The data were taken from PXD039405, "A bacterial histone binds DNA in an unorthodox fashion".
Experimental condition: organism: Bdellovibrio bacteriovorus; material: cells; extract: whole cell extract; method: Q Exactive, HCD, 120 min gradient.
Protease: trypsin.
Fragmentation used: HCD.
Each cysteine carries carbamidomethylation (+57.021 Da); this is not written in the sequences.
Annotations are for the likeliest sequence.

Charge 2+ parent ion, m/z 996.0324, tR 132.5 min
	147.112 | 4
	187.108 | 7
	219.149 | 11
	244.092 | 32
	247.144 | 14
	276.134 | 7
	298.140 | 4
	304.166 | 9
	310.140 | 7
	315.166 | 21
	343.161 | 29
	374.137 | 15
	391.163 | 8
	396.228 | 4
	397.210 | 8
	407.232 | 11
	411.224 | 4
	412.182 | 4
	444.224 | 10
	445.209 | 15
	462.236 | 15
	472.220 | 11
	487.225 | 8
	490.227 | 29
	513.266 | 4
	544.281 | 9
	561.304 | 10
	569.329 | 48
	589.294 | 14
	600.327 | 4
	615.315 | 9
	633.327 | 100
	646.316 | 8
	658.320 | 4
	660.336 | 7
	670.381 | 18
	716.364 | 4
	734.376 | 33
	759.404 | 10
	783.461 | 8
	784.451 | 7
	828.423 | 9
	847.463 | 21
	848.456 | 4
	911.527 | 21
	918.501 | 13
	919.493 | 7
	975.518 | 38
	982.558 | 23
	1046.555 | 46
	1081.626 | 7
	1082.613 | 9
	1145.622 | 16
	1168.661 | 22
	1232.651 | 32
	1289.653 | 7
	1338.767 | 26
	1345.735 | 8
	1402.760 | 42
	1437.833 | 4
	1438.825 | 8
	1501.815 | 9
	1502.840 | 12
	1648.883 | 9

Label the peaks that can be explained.
* 147.112 = y1
* 407.232 = y3
* 633.327 = y5
* 734.376 = y6
* 847.463 = y7
* 918.501 = y8
* 975.518 = y9
* 1046.555 = y10
* 1145.622 = y11
* 1232.651 = y12
* 1345.735 = y13
* 1402.760 = y14
* 1501.815 = y15
* 1648.883 = y16
* 244.092 = b3
* 343.161 = b4
* 490.227 = b5
* 589.294 = b6
* 646.316 = b7
* 759.404 = b8
* 569.329 = y5-CH4SO
* 615.315 = y5-H2O
* 670.381 = y6-CH4SO
* 716.364 = y6-H2O
* 783.461 = y7-CH4SO
* 982.558 = y10-CH4SO
* 1081.626 = y11-CH4SO
* 1168.661 = y12-CH4SO
* 1338.767 = y14-CH4SO
* 1437.833 = y15-CH4SO
* 472.220 = b5-H2O
* 828.423 = b9-H2O
* 315.166 = a4
* 462.236 = a5
* 561.304 = a6
* 187.108 = internal SV
* 219.149 = internal VF-CO
* 247.144 = internal VF
* 304.166 = internal FVG
* 374.137 = internal PEM(ox)
* 487.225 = internal PEM(ox)L

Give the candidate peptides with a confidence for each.
GADVFVGLSVAGALTPEM(ox)LK
Posterior probability: 0.99
Lower-ranked matches: none found

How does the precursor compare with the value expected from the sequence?
Since the calculated m/z is 996.0295, the error works out to +2.9 ppm.

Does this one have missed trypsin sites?
No missed sites.

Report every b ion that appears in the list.
b3, b4, b5, b6, b7 and b8.